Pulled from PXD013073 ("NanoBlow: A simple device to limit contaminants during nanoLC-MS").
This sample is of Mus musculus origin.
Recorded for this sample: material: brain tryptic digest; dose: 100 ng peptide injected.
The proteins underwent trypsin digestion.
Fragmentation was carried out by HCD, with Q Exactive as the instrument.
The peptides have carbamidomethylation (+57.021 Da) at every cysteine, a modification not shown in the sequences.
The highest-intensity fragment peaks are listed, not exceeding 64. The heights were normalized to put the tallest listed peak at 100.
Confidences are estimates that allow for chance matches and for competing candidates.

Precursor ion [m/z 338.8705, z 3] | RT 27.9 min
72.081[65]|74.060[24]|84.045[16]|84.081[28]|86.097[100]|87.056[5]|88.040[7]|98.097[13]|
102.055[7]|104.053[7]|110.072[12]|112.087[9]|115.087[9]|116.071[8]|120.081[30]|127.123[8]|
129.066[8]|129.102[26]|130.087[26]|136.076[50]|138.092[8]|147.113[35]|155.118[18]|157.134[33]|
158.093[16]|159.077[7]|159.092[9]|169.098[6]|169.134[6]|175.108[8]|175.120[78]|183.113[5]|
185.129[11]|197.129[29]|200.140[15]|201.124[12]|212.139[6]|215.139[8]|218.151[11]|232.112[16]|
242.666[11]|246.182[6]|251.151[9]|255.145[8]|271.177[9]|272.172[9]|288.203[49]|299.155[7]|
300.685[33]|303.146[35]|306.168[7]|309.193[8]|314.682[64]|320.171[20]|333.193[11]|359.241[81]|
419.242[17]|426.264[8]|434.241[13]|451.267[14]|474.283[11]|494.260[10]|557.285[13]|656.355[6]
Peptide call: QILSDVAIR
Probability: 95%
Mods: none
Monoisotopic mass: 1013.5869 Da
Error: +2.7 ppm
Bond coverage: 4 of 8
Source protein: Unconventional myosin-Va (Myo5c, E9Q1F5)
Residues: 1487-1495
Protein's organism: Mus musculus
Neutral mass: 1013.590 Da
Assigned peaks: [(175.12, "y1"), (288.20, "y2"), (359.24, "y3"), (557.29, "b5"), (656.36, "b6"), (158.09, "y1-NH3"), (271.18, "y2-NH3"), (333.19, "p-NH3+++"), (72.08, "immonium V"), (84.05, "immonium Q-NH3"), (86.10, "immonium L/I"), (88.04, "immonium D"), (112.09, "immonium R-NH3")]